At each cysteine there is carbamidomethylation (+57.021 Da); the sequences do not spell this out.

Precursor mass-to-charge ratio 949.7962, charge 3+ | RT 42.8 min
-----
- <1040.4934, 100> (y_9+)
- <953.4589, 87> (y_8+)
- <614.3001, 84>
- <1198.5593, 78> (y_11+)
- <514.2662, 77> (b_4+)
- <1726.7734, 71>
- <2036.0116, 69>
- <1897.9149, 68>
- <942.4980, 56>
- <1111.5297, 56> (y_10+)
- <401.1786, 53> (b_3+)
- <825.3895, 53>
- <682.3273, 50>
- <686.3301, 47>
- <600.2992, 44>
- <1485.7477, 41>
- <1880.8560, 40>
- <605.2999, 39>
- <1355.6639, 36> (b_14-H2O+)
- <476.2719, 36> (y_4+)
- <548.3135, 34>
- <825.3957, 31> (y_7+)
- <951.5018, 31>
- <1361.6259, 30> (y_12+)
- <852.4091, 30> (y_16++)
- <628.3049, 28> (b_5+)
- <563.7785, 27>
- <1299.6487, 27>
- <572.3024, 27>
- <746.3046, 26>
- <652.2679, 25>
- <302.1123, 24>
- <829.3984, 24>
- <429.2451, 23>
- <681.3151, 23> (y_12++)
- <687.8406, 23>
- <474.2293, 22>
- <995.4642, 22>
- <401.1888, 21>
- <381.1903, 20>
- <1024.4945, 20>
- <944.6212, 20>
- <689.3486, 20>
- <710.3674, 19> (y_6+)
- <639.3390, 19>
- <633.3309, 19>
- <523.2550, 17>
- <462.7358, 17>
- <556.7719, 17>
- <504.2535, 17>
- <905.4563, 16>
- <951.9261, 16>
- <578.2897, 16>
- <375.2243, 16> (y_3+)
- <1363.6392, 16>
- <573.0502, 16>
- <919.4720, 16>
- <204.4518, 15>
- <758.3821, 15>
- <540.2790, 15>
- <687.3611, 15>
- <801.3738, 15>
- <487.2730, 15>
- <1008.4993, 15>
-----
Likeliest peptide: VWDINGGSLTTTAGLYSASQDYATDLK
Confidence in the match: firm, 98%
Calculated mass: 2846.3610 Da
Precursor mass error: +2.0 ppm
Share of listed intensity explained: 33%
Bond coverage: 13 of 26
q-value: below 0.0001
Protein: TonB-dependent receptor (CCNA_03249, A0A0H3CBW4)
Precursor neutral mass: 2846.367 Da

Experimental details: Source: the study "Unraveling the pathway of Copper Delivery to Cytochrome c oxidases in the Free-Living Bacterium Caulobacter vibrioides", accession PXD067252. The sample originates from Caulobacter vibrioides NA1000. Recorded for this sample: strain: NA1000; material: whole cells. Cleavage enzyme: trypsin. For these measurements the instrument was timsTOF Pro.